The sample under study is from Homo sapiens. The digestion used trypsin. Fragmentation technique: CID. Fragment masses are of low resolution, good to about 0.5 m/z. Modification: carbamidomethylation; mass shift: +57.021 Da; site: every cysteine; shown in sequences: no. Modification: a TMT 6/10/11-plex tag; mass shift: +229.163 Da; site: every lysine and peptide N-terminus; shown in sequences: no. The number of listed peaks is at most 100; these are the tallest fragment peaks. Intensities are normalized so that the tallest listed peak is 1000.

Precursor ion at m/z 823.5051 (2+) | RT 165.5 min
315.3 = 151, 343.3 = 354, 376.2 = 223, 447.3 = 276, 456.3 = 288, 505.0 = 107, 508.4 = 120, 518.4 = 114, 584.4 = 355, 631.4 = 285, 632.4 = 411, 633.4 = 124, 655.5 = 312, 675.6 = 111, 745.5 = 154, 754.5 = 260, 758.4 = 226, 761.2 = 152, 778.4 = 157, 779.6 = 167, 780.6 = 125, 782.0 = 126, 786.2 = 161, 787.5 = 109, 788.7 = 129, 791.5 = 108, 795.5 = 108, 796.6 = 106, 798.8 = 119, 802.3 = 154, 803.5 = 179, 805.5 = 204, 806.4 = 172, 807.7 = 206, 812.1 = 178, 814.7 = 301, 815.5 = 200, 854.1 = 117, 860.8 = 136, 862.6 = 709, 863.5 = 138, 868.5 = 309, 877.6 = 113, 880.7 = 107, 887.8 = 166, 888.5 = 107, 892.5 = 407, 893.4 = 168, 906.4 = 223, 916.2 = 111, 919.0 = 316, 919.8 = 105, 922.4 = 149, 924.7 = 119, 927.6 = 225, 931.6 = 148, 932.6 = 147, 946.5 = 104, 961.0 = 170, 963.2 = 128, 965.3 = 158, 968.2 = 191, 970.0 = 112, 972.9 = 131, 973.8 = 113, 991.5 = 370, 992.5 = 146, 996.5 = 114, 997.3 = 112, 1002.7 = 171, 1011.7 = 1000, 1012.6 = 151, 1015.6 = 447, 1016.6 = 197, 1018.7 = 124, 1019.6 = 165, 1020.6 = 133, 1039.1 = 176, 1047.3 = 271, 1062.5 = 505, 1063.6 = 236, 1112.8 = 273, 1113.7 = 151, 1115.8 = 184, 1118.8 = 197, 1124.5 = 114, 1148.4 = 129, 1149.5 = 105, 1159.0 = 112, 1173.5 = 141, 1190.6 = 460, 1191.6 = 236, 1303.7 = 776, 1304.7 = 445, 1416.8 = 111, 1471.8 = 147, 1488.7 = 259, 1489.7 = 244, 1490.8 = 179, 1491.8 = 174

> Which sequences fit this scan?
ILQAVNFPFLVR (confident, 99%)

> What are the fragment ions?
[(631.4, "y5"), (778.4, "y6"), (892.5, "y7"), (991.5, "y8"), (1062.5, "y9"), (1190.6, "y10"), (1303.7, "y11"), (343.3, "b1"), (456.3, "b2"), (584.4, "b3"), (655.5, "b4"), (754.5, "b5"), (868.5, "b6"), (1015.6, "b7"), (1471.8, "b11"), (315.3, "a1"), (814.7, "precursor-H2O^2+"), (893.4, "y7 isotope"), (992.5, "y8 isotope"), (1016.6, "b7 isotope"), (1063.6, "y9 isotope"), (1191.6, "y10 isotope"), (1304.7, "y11 isotope")]